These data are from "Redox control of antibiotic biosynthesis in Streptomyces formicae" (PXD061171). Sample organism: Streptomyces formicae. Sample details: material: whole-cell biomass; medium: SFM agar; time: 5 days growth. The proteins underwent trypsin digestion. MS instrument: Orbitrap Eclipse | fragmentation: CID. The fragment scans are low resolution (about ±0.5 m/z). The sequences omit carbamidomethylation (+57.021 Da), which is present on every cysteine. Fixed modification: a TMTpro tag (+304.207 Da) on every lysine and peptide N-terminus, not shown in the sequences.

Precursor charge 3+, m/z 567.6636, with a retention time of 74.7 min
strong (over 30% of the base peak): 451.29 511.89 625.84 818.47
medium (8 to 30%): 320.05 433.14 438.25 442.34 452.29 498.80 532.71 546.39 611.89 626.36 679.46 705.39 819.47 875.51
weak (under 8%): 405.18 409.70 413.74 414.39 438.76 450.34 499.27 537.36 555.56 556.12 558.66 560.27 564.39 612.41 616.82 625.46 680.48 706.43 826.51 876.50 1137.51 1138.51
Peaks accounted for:
y1 +K	451.29
y2 +I	564.39
y3 +D	679.46
y4 +M[Oxidation]	826.51
y4^2	413.74
y5^2 +G	442.34
y6^2 +L	498.80
y7^2 +I	555.56
b4	705.39
b5 +L	818.47
b5^2	409.70
b6 +G	875.51
b6^2	438.25
b7^2 +M[Oxidation]	511.89
b8 +D	1137.51
b9^2 +I	625.84
b8-H2O^2	560.27
b9-H2O^2	616.82
y5-H2O^2 or y1-H2O	433.14
y2-H2O or y7-H2O^2	546.39
y1 13C	452.29
y3 13C	680.48
b4 13C	706.43
b5 13C	819.47
b6 13C	876.50
b8 13C	1138.51
Candidates:
1) ATDILGM[Oxidation]DIK (99%)
Formula: C62[13C]14H131N13[15N]4O23S; Error: +0.8 ppm; Explained intensity: 80%; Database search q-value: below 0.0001; Observed mass: 1699.969 Da; Residues the ladder does not order: A1-D3